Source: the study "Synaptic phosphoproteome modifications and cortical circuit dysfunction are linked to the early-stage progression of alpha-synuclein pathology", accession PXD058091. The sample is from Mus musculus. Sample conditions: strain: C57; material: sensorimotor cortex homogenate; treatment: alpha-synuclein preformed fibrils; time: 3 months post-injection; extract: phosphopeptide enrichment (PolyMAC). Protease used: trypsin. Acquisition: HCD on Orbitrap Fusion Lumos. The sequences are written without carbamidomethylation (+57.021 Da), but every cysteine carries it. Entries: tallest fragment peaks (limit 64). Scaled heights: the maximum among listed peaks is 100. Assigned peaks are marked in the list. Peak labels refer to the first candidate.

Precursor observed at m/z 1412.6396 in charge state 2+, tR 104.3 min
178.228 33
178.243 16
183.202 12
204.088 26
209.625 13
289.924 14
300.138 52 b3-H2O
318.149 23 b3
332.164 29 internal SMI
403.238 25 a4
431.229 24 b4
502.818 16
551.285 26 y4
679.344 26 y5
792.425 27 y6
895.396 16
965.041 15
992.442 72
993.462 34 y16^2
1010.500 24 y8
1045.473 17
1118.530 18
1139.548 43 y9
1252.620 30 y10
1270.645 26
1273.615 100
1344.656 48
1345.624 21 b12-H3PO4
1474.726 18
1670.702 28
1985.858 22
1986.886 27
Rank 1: VSMILQS[Phospho]PAFCEELESMIQEQFK, fairly high, 90%
Calculated mass: 2823.2570 Da
Error: +2.7 ppm
Matched intensity: 42%
Bonds covered: 9 of 22
From protein: Alpha-adducin (Add1, Q9QYC0)
Protein positions: 58-80
Observed mass: 2823.265 Da